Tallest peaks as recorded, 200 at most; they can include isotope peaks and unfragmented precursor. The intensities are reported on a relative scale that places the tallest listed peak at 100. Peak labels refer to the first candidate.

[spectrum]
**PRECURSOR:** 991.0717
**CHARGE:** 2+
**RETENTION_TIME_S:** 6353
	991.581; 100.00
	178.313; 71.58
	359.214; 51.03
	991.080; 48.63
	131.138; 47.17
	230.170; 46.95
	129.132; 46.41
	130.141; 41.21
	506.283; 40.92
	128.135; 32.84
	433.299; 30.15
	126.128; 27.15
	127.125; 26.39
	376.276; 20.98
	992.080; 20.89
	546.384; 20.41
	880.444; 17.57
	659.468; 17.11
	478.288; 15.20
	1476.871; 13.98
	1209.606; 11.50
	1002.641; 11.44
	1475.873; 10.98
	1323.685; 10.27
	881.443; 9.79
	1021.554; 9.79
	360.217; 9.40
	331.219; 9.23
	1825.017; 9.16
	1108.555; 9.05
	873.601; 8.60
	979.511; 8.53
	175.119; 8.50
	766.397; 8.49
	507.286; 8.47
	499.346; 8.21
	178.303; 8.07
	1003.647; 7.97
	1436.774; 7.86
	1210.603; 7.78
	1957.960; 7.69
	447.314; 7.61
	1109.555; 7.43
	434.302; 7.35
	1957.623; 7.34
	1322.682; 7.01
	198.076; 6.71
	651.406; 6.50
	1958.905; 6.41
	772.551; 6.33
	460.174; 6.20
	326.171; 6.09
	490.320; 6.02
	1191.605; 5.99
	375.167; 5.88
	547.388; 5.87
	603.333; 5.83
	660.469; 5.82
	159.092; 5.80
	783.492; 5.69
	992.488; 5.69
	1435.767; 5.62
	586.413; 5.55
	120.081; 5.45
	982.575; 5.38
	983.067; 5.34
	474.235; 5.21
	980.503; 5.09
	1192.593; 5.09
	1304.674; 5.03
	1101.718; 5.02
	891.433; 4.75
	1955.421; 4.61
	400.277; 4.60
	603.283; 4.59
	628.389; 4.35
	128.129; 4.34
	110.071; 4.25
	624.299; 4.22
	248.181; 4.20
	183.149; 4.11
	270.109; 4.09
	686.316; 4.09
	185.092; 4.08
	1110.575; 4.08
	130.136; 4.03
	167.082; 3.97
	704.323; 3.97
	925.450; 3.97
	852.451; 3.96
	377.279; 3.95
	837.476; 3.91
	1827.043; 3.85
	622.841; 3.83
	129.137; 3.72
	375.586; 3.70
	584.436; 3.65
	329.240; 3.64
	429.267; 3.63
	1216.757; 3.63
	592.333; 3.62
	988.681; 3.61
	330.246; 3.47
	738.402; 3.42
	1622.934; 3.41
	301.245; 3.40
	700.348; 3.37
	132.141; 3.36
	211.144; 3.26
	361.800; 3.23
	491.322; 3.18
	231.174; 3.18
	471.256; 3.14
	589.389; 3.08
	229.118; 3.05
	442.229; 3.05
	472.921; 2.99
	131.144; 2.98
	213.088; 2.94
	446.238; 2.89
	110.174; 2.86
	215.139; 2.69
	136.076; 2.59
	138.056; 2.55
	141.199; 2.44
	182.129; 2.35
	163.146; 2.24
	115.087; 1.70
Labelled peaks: parent^2+ iso1 = 991.58, b1 = 359.21, parent^2+ = 991.08, reporter ion = 131.14, cleaved tag = 230.17, reporter ion = 129.13, reporter ion = 130.14, b2 = 506.28, reporter ion = 128.14, y2 = 433.30, reporter ion = 126.13, reporter ion = 127.13, y1 = 376.28, parent^2+ iso2 = 992.08, y3 = 546.38, b5 = 880.44, y4 = 659.47, a2 = 478.29, y11 iso1 = 1476.87, b8 = 1209.61, y7 = 1002.64, y11 = 1475.87, b9 iso1 = 1323.69, b5 iso1 = 881.44, b1 iso1 = 360.22, a1 = 331.22, b7 = 1108.56, y6 = 873.60, b6 = 979.51, b4 = 766.40, b2 iso1 = 507.29, y7 iso1 = 1003.65, b10 iso1 = 1436.77, b8 iso1 = 1210.60, b7 iso1 = 1109.56, y2 iso1 = 434.30, b9 = 1322.68, y5 = 772.55, int. PYN = 375.17, y3 iso1 = 547.39, b3 = 603.33, y4 iso1 = 660.47, b10 = 1435.77, imm. F = 120.08, int. PYNV = 474.24, b9-H2O = 1304.67, y8 = 1101.72, int. PYNVE = 603.28, reporter ion = 128.13, reporter ion = 130.14, int. PYNVET = 704.32, a5 = 852.45, y1 iso1 = 377.28, reporter ion = 129.14, a4 = 738.40, y12 = 1622.93, reporter ion iso1 = 132.14, cleaved tag iso1 = 231.17, int. VE = 229.12, reporter ion = 131.14, int. TI = 215.14, imm. Y = 136.08
Possible peptides:
1. (tmt)-EFPYNVETIILGK(tmt) | near certain, 99%
PTMs: a TMT 6/10/11-plex tag on the N-terminus and a TMT 6/10/11-plex tag on K13
Formula: C88[13C]8H151N17[15N]2O25
Theoretical neutral mass: 1980.1338 Da
Precursor error: -2.5 ppm
Share of listed intensity explained: 71%
Bond coverage: 12 of 12
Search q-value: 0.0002
Order taken from the database: none

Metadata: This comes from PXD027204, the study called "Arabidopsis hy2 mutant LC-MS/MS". Organism(s): Arabidopsis thaliana. Conditions of this sample: strain: Col-4; material: seedlings; genotype: wild type; medium: half-strength Murashige and Skoog, 1% sucrose, agar; fraction: 5. The digest was prepared with trypsin. For these measurements the instrument was Orbitrap Fusion Lumos and fragmentation was done by HCD.